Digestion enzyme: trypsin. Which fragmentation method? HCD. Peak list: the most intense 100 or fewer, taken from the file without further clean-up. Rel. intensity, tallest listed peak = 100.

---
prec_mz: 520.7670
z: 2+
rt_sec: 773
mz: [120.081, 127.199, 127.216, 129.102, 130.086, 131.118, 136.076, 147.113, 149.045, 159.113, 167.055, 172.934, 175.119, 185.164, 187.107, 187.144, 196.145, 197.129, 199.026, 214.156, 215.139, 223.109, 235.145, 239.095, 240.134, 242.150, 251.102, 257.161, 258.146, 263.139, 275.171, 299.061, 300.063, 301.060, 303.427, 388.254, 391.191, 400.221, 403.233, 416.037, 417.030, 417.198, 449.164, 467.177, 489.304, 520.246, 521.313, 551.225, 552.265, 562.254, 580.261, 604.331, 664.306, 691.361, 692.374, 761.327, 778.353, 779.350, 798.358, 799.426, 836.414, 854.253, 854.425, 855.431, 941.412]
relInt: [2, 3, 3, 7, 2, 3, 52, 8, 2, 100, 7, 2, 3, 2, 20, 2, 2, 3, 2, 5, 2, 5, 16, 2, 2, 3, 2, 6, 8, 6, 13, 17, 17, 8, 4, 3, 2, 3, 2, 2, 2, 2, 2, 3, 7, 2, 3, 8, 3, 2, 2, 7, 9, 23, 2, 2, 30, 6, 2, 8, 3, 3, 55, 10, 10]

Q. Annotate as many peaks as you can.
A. 147.11 [y1 +K], 275.17 [y2 +Q], 388.25 [y3 +I], 489.30 [y4 +T], 604.33 [y5 +D], 691.36 [y6 +S], 854.43 [y7 +Y], 187.11 [b2 +SV], 129.10 [y1-H2O], 130.09 [y1-NH3], 257.16 [y2-H2O], 258.15 [y2-NH3], 836.41 [y7-H2O], 159.11 [a2], 187.14 [internal TI-CO], 197.13 [internal TI-H2O], 214.16 [internal IQ-CO], 215.14 [internal TI], 223.11 [internal YS-CO], 235.15 [internal VY-CO], 242.15 [internal IQ], 251.10 [internal YS], 263.14 [internal VY], 417.20 [internal SDTI], 467.18 [internal YSDT], 136.08 [imm(Y)], 855.43 [y7+i]

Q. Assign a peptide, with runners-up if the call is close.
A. SVYSDTIQK
P(correct): 99%

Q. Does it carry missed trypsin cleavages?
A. No missed sites.

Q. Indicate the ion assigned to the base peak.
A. The ion a2 accounts for m/z 159.113: the first 2 residues (SV), charge 1+, minus CO.